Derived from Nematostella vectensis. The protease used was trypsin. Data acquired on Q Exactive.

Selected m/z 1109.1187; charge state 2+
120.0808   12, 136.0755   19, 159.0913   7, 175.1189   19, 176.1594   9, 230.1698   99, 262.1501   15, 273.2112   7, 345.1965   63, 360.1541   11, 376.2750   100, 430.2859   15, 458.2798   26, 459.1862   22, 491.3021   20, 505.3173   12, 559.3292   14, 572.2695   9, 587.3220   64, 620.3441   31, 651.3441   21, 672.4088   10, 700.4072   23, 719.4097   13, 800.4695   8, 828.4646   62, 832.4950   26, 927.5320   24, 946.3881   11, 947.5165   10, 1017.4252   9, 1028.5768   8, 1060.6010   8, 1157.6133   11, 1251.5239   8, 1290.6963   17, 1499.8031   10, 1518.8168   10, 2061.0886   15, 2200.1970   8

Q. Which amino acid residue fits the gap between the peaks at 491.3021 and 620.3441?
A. The residue matching the gap of 129.0420 is glutamate (E), residue mass 129.0426.

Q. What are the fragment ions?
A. 376.2750 [y1], 491.3021 [y2], 620.3441 [y3], 719.4097 [y4], 832.4950 [y5], 947.5165 [y6], 1060.6010 [y7], 1290.6963 [y9], 345.1965 [b1], 458.2798 [b2], 587.3220 [b3], 700.4072 [b4], 828.4646 [b5], 927.5320 [b6], 1028.5768 [b7], 1157.6133 [b8], 1499.8031 [y11-H2O], 430.2859 [a2], 559.3292 [a3], 672.4088 [a4], 800.4695 [a5], 230.1698 [whole tag]

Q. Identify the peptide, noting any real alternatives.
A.
1. (tmt)-DIELQVTEIDLVEDK(tmt)	confident, 99%

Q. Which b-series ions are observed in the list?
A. b1, b2, b3, b4, b5, b6, b7 and b8.

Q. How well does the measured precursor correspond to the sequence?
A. From the calculated m/z, 1109.1169, an error of +1.6 ppm follows.